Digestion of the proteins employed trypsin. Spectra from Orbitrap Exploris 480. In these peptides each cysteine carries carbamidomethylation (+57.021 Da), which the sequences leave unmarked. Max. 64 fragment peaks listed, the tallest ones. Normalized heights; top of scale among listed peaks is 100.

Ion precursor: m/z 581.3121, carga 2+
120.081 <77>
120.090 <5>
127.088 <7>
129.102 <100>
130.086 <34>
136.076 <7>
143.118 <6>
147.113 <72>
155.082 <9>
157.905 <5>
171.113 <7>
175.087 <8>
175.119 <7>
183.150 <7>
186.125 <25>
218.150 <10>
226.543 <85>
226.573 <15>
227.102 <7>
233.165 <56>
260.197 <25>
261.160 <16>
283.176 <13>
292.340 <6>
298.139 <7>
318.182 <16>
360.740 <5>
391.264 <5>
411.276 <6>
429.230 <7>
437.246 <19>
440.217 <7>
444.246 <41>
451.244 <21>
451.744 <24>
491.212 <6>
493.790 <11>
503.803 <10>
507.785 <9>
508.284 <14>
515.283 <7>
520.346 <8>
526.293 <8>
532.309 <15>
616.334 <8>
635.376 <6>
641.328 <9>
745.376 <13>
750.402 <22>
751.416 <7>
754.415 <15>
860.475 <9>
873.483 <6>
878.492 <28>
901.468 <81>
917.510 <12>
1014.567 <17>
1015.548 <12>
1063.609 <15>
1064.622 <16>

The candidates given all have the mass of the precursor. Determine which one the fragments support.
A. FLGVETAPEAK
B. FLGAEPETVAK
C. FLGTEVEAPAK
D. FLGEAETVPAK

A, sequence FLGVETAPEAK.

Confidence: very strong, 99%
Fragment assignments:
120.081 → imm. F
129.102 → y1-H2O
130.086 → y1-NH3
143.118 → int(LG-CO)
147.113 → y1
171.113 → int(LG)
218.150 → y2
227.102 → int(PE)
233.165 → a2
261.160 → b2
298.139 → int(APE)
318.182 → b3
444.246 → y4
507.785 → y10 2+
515.283 → y5
616.334 → y6
745.376 → y7
901.468 → y9
1014.567 → y10